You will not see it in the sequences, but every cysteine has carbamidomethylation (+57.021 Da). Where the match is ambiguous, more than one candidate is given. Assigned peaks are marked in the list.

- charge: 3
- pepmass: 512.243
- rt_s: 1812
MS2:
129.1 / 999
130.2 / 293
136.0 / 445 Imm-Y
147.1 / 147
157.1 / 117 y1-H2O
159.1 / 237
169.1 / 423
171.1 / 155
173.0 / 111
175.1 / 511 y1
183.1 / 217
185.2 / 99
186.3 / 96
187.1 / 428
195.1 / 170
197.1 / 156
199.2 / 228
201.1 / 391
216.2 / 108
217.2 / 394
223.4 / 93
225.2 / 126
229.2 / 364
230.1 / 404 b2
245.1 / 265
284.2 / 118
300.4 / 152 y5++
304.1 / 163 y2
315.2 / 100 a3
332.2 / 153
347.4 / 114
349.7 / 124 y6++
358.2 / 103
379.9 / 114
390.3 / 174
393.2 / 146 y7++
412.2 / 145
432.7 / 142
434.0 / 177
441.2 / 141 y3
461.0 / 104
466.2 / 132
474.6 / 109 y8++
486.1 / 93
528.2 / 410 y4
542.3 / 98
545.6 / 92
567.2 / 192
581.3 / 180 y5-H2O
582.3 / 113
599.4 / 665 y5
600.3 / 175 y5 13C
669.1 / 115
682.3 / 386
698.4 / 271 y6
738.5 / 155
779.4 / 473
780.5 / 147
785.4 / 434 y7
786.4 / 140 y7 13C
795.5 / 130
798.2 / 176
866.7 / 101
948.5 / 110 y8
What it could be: {"TQLDEYSVASHER": "firm"}
PTMs: none; Elemental formula: C64H99N19O25; Theoretical neutral mass: 1533.7059 Da; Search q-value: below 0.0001; Taxon: Mycolicibacterium smegmatis

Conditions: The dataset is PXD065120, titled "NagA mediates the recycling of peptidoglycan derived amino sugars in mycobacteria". The sample was sourced from Mycolicibacterium smegmatis. Sample conditions: material: whole cells; medium: Middlebrook 7H9; time: mid-exponential phase (OD600 0.8); genotype: wild type. Proteins were subjected to digestion with trypsin. Acquisition instrument: Orbitrap Fusion. Fragment m/z values are accurate only to about 0.5.